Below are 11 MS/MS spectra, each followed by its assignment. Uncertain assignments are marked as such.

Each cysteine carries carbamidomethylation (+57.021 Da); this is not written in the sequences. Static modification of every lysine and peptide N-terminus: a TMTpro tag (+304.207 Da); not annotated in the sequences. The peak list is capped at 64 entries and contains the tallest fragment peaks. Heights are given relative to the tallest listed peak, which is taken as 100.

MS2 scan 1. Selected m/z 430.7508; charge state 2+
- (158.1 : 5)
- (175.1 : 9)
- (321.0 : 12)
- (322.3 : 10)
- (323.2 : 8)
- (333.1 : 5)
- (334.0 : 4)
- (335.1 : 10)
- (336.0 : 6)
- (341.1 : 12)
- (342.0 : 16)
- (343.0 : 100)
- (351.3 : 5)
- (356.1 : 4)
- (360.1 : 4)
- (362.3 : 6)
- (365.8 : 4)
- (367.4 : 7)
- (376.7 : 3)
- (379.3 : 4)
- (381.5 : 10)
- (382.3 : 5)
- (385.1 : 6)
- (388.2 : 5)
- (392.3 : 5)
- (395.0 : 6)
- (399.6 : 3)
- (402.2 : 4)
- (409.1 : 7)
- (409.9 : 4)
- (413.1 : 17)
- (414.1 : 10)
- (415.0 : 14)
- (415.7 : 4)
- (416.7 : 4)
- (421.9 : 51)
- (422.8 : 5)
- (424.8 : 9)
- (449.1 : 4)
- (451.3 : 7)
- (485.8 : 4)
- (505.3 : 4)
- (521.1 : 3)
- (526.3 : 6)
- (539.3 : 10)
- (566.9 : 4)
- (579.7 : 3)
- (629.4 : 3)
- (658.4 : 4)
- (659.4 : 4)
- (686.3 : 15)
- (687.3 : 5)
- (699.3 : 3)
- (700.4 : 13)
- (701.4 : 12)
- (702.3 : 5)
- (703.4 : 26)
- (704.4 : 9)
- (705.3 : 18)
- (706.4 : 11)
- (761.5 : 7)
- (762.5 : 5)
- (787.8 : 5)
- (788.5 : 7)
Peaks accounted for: no assignments
Candidates: no reliable match

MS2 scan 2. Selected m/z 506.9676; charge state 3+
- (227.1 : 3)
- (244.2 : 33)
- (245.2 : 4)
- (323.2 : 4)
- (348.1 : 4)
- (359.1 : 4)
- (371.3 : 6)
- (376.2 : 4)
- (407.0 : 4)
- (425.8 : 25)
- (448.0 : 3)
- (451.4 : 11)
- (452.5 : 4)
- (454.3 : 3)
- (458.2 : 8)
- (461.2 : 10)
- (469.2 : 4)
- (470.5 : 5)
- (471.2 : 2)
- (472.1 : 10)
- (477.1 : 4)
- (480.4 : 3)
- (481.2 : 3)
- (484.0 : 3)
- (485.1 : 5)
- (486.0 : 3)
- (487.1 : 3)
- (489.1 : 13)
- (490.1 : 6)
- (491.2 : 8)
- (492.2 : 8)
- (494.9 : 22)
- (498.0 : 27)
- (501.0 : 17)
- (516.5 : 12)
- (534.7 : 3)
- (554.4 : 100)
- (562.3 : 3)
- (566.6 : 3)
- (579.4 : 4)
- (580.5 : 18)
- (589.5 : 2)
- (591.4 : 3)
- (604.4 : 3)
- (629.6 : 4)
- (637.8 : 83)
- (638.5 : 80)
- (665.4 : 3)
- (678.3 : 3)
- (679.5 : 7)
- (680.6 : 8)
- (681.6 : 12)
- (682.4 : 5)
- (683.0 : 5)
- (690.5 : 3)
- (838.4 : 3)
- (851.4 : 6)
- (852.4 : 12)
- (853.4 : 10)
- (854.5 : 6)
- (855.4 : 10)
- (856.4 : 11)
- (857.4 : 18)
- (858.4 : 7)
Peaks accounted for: no assignments
Candidates: unidentified

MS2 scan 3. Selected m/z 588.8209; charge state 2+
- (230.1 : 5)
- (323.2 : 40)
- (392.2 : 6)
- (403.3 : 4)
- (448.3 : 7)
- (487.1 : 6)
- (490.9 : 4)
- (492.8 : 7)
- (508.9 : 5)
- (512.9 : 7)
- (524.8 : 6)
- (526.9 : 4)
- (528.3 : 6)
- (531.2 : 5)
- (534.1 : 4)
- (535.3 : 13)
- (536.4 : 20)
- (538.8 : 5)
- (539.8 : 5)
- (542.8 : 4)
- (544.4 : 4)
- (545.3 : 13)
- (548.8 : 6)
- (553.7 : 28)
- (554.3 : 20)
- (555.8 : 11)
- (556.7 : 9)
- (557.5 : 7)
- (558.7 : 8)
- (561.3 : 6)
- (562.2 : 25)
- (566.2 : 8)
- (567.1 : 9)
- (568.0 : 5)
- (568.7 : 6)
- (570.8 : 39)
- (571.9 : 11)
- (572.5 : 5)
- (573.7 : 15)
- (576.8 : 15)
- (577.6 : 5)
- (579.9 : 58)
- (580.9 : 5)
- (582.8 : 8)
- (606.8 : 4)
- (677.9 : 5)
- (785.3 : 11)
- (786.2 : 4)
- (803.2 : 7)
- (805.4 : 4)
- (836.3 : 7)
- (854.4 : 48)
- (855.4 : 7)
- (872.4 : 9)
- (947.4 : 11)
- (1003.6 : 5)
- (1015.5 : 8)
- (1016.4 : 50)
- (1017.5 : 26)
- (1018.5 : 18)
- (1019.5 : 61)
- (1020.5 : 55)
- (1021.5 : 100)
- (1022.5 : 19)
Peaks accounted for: no assignments
Candidates: unknown

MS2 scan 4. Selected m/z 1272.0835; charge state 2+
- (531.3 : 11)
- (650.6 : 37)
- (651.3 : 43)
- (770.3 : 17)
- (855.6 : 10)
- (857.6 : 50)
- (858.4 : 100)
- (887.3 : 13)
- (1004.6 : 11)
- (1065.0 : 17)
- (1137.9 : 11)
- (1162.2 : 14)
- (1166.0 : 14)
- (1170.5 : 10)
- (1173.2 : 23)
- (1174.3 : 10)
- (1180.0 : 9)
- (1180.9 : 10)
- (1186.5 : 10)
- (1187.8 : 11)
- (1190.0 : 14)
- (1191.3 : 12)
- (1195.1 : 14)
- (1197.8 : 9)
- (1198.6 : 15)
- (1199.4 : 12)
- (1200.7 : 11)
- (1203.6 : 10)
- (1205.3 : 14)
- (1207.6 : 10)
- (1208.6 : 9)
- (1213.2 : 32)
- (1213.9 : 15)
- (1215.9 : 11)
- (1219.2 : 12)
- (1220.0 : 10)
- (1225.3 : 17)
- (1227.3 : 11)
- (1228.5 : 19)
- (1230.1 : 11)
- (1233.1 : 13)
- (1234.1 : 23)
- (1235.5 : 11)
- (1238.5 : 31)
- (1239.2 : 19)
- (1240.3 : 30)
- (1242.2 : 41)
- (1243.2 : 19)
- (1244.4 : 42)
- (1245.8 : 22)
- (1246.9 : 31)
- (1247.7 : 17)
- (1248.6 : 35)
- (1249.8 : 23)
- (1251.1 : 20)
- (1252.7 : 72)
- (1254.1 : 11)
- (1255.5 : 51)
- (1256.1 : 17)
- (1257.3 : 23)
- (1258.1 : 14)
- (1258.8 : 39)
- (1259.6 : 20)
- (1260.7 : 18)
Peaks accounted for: no assignments
Candidates: not identified

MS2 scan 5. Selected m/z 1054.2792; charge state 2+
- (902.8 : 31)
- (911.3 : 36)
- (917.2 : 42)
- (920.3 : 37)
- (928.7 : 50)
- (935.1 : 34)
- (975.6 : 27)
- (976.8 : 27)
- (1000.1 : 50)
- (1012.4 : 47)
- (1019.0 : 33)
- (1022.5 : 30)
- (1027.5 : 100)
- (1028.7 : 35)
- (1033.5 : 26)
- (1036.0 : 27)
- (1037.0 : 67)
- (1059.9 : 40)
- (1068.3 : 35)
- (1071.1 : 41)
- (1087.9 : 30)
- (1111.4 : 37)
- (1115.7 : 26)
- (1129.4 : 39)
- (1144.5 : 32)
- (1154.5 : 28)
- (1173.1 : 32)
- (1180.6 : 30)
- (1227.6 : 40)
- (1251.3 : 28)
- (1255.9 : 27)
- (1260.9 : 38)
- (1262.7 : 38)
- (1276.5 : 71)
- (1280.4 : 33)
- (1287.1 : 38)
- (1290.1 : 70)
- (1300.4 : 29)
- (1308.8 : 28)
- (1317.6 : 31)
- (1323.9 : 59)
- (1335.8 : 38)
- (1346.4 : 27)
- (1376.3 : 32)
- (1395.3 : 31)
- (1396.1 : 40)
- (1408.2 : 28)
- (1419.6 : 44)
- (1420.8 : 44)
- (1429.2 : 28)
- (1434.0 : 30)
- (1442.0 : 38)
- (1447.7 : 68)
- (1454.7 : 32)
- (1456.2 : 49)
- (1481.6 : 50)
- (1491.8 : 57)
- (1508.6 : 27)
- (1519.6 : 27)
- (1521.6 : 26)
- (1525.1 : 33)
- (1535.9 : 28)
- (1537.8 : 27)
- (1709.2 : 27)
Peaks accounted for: no assignments
Candidates: unknown

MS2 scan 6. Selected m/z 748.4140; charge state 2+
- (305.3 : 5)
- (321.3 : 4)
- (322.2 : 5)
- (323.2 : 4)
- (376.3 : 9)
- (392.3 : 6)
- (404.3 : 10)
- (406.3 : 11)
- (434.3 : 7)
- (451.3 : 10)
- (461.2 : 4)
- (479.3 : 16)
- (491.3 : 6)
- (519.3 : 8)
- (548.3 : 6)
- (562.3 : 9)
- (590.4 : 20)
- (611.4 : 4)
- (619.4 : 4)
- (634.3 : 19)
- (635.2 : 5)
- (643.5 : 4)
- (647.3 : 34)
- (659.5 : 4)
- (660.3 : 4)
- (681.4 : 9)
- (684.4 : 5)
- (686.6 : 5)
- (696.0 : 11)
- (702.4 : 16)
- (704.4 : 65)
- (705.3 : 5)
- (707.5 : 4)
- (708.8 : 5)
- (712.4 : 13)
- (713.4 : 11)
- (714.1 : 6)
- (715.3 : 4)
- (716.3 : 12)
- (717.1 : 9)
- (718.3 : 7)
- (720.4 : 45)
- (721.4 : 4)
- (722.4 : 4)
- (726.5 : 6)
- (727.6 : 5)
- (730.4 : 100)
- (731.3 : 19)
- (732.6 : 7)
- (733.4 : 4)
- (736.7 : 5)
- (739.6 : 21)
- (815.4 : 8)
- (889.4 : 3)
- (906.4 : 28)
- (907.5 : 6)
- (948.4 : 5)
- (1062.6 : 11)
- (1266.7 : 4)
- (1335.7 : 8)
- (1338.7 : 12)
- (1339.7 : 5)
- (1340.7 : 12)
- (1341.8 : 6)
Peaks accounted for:
m/z 406.3: a1+
m/z 434.3: b1+
m/z 479.3: y5-H2O+
m/z 491.3: b2+
m/z 562.3: a3+
m/z 590.4: b3+
m/z 659.5: a4+
m/z 681.4: y7+
m/z 739.6: prec-H2O++
m/z 815.4: b5+
m/z 889.4: y9-NH3+
m/z 906.4: y9+
m/z 907.5: y9+ 13C
m/z 1062.6: y11+
Candidates:
1) EGVPQPSGPPAR	30%

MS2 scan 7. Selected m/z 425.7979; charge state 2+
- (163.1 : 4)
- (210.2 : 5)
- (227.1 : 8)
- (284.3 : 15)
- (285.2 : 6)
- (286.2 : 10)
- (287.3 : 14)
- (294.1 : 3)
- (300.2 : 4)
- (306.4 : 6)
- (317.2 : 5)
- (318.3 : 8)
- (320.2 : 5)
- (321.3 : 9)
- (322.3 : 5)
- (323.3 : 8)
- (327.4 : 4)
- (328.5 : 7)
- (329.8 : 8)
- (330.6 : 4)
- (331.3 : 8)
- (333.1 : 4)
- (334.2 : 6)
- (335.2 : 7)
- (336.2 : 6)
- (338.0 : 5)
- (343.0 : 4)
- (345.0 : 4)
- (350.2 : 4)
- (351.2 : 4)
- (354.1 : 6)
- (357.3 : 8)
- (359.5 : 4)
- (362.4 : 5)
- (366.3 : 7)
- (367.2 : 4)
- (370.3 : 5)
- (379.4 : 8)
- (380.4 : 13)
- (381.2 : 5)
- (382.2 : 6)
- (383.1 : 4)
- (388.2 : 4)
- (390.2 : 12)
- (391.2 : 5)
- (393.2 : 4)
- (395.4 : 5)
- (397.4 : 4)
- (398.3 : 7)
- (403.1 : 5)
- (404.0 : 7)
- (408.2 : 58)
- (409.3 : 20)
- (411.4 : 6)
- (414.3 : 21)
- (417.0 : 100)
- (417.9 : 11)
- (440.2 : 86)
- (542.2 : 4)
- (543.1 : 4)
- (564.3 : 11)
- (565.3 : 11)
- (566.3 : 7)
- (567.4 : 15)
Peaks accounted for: no assignments
Candidates: no reliable match

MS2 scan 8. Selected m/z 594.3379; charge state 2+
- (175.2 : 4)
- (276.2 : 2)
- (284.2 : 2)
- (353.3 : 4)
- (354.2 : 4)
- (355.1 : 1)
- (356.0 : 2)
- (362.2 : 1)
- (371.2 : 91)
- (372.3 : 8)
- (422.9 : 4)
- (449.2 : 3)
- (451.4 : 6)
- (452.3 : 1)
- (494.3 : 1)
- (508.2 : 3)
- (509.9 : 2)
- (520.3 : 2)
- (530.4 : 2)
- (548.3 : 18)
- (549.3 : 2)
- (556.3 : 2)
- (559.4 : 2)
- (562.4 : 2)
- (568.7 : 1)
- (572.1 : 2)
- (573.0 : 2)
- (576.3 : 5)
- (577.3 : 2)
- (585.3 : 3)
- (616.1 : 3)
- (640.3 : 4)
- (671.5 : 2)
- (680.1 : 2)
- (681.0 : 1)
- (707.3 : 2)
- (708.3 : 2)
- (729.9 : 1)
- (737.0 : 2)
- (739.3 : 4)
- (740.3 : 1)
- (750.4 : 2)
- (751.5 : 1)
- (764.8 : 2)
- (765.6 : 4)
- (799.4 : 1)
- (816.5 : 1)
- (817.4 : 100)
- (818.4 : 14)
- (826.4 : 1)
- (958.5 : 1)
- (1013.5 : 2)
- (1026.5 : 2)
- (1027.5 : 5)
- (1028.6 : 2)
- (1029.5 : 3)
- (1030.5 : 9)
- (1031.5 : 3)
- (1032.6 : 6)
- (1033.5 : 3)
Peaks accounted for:
m/z 175.2: y1+
m/z 353.3: y3-H2O+
m/z 354.2: y3-NH3+
m/z 355.1: y3-NH3+ 13C
m/z 371.2: y3+
m/z 372.3: y3+ 13C
m/z 449.2: b2+
m/z 520.3: a3+
m/z 548.3: b3+
m/z 549.3: b3+ 13C
m/z 640.3: y6+
m/z 739.3: y7+
m/z 740.3: y7+ 13C
m/z 817.4: b6+
m/z 818.4: b6+ 13C
m/z 1013.5: b8+
Candidates:
1) GSVPGDPVR	75%

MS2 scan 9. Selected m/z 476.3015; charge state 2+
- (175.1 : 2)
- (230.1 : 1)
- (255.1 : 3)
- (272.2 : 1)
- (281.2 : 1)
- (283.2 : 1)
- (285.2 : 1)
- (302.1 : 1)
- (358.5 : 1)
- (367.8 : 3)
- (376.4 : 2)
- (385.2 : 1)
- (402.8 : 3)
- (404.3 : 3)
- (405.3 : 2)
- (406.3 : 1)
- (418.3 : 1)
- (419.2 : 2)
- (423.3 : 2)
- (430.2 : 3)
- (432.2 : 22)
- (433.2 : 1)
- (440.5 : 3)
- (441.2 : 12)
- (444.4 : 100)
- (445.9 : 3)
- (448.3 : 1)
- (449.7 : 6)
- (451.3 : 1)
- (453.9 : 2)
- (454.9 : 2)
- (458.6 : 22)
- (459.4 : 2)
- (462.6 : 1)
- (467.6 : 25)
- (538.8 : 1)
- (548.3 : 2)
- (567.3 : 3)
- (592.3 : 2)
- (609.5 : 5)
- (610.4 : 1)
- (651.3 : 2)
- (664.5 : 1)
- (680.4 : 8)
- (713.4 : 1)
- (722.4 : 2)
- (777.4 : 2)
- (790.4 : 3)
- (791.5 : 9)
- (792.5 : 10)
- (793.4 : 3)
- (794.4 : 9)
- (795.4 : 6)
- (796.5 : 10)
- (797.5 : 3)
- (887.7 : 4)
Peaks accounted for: no assignments
Candidates: unknown

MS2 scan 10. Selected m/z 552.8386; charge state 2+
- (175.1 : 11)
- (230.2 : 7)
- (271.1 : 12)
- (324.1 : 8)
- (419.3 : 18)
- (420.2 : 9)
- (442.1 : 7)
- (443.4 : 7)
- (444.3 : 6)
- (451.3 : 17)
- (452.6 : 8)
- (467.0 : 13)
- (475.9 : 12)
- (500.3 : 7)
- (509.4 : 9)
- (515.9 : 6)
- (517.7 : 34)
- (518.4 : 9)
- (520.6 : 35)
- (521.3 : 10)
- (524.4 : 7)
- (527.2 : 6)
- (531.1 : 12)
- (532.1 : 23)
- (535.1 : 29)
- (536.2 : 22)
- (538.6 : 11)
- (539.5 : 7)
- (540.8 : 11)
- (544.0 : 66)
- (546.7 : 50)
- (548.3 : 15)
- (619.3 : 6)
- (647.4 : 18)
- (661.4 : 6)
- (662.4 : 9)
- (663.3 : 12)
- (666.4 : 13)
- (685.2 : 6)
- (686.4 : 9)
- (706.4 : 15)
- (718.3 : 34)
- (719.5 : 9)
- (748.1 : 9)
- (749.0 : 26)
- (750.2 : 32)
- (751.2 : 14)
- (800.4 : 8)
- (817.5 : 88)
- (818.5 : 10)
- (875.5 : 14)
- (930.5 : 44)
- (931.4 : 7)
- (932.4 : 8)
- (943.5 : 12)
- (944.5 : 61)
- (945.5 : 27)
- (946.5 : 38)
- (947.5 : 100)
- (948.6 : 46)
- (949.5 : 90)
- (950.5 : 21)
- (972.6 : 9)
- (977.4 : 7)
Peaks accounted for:
m/z 175.1: y1+
m/z 271.1: y2-NH3+
m/z 419.3: b1+
m/z 544.0: prec-H2O++
m/z 548.3: b2+
m/z 619.3: a3+
m/z 647.4: b3+
m/z 686.4: y6+
m/z 718.3: b4+
m/z 719.5: b4+ 13C
m/z 800.4: b5-NH3+
m/z 817.5: b5+
m/z 818.5: b5+ 13C
m/z 930.5: b6+
m/z 931.4: b6+ 13C
Candidates:
1) NEVAVLR	75%

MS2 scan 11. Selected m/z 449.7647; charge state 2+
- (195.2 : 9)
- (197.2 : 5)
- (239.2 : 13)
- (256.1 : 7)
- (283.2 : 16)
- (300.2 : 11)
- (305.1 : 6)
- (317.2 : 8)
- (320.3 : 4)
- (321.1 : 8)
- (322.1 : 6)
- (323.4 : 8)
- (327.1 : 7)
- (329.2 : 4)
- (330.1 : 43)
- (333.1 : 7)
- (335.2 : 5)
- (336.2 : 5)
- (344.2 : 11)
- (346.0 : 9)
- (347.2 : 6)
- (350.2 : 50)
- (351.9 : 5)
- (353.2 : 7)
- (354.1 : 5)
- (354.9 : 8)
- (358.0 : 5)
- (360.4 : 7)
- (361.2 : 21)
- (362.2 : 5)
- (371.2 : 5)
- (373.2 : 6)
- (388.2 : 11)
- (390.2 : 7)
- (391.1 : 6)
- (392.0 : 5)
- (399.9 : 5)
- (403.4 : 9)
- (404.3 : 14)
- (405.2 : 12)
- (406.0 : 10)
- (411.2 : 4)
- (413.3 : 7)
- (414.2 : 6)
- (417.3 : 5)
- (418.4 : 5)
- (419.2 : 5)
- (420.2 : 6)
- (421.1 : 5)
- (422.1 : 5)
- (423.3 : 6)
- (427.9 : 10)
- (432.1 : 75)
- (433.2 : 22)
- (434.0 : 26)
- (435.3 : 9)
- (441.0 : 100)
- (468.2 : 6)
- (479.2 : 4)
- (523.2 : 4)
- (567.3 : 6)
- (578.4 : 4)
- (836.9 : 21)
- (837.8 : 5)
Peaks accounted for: no assignments
Candidates: none found

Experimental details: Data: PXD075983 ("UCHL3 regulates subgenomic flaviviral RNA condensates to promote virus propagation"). Derived from Homo sapiens. The study asks which host proteins associate with Zika virus subgenomic flaviviral RNA (sfRNA) during infection. HEK293 cells expressing a BoxB-tagged sfRNA or a control RNA motif together with the BASU biotin ligase were infected with Zika virus or mock-infected, and biotinylated proteins were captured on streptavidin and quantified by isobaric-labelled LC-MS/MS. Biotin-labelled proteins captured on streptavidin magnetic beads, eluted by boiling, digested, TMT labelled, peptides fractionated; LC-MS/MS on Q Exactive Orbitrap. Experimental condition: strain: HEK293; material: streptavidin pulldown of cell lysate; extract: biotinylated proteins (BASU proximity labelling, streptavidin enrichment); mixed conditions: ZIKV sfRNA-BoxB or control RNA motif, Zika virus or mock infection. Proteins were proteolysed with trypsin. Instrument and fragmentation method: Q Exactive HF, CID. Fragment tolerance: 0.5 m/z.